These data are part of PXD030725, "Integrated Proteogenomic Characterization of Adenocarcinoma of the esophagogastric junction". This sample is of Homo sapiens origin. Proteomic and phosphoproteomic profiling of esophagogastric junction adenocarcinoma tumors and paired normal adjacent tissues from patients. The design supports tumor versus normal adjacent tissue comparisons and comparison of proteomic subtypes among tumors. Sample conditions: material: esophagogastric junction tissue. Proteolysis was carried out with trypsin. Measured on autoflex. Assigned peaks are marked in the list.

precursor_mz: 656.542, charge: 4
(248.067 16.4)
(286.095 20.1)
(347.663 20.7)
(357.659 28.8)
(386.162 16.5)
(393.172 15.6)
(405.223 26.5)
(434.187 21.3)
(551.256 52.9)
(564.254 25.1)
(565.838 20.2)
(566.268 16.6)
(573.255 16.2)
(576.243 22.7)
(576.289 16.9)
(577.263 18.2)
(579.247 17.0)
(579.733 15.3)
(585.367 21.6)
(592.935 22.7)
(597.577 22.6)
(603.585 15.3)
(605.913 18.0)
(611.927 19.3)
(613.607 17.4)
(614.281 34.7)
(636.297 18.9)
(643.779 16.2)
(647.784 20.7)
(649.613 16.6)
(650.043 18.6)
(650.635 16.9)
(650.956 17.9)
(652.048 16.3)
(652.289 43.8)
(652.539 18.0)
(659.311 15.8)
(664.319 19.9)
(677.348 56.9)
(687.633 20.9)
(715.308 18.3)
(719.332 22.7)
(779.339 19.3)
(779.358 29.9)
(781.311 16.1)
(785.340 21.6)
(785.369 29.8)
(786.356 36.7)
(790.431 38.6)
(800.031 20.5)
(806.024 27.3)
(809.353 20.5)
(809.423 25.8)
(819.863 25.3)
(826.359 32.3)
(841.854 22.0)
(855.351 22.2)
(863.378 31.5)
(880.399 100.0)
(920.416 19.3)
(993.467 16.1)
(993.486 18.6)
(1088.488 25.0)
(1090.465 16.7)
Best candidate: none found
Observed mass: 2622.139 Da